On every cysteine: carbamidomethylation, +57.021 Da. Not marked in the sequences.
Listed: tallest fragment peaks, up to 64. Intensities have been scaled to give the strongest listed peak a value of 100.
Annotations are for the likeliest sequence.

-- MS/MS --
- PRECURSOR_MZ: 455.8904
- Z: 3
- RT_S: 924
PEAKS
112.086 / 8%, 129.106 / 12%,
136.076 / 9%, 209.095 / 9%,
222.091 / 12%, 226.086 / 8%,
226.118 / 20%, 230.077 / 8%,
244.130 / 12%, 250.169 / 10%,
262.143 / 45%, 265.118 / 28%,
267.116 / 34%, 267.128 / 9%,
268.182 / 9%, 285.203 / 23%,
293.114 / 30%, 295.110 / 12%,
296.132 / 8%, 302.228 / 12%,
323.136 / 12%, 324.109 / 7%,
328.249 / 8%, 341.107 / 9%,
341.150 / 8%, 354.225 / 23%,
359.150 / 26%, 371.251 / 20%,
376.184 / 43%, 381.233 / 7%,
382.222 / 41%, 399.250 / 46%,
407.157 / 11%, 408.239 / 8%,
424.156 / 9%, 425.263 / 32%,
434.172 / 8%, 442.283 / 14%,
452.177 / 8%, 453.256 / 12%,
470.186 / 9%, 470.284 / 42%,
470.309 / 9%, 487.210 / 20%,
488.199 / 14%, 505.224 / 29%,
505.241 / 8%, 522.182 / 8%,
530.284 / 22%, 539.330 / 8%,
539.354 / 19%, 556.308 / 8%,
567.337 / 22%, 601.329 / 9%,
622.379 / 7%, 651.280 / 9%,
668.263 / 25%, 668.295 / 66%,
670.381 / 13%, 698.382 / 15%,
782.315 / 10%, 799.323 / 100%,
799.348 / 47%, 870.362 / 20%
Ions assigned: 262.143 = y(2); 376.184 = y(3); 505.224 = y(4); 668.295 = y(5); 799.323 = y(6); 870.362 = y(7); 285.203 = b(2); 399.250 = b(3); 567.337 = b(5); 698.382 = b(6); 244.130 = y(2)-18; 359.150 = y(3)-17; 487.210 = y(4)-18; 488.199 = y(4)-17; 782.315 = y(6)-17; 268.182 = b(2)-17; 381.233 = b(3)-18; 382.222 = b(3)-17; 371.251 = a(3); 670.381 = a(6); 230.077 = internal ND; 265.118 = internal YE-28; 267.116 = internal MY-28; 293.114 = internal YE; 295.110 = internal MY; 407.157 = internal YEN; 424.156 = internal MYE; 522.182 = internal YEND; 112.086 = Imm-R-17; 136.076 = Imm-Y
First choice: RKNPAMYENDK
Probability: 0.99
Theoretical neutral mass: 1364.6507 Da | Protein's organism: Mus musculus | Observed mass: 1364.649 Da | Residues whose order the peaks leave open: R1-K2, D10-K11

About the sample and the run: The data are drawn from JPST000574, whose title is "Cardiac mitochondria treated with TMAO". The sample was prepared from Mus musculus. Conditions of this sample: run type: fraction series; material: cardiac mitochondria; extract: SDS-PAGE in-gel tryptic digest. enzyme=trypsin. Source instrument: TripleTOF 5600.